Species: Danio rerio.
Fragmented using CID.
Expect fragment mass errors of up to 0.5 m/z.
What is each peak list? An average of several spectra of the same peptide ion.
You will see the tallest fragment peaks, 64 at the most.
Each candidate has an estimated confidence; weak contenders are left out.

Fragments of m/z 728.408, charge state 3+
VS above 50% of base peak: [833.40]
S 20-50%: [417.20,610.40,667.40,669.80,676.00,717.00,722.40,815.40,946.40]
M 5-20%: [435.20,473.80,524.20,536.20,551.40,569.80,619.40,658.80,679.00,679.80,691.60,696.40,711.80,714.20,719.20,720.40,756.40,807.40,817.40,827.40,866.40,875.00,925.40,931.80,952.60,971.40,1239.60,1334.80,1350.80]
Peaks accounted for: y(3) at 435.20 | y(4) at 536.20 | y(7) at 833.40 | y(8) at 946.40 | y(8)++ at 473.80 | y(12)++ at 679.00 | y(13)++ at 714.20 | y(18)++ at 971.40 | b(7) at 756.40 | b(8) at 827.40 | b(11)++ at 569.80 | b(12)++ at 619.40 | b(13) at 1350.80 | b(13)++ at 676.00 | b(17)++ at 875.00 | b(12)-H2O++ at 610.40 | y(3)-H2O or y(7)++ at 417.20 | y(7)-H2O or b(16)-H2O++ at 815.40 | p-H2O+++ at 722.40
Proposed peptide: LQSLNLSAPLTVLPTVTC[+57.0215]QK
Confidence: good, 90%
Modified residues: carbamidomethylation on C18
Calculated monoisotopic mass: 2182.2031 Da
Order not shown by the fragments: L1-Q2, S3-S7, P9-T11, P14-V16, C18-K20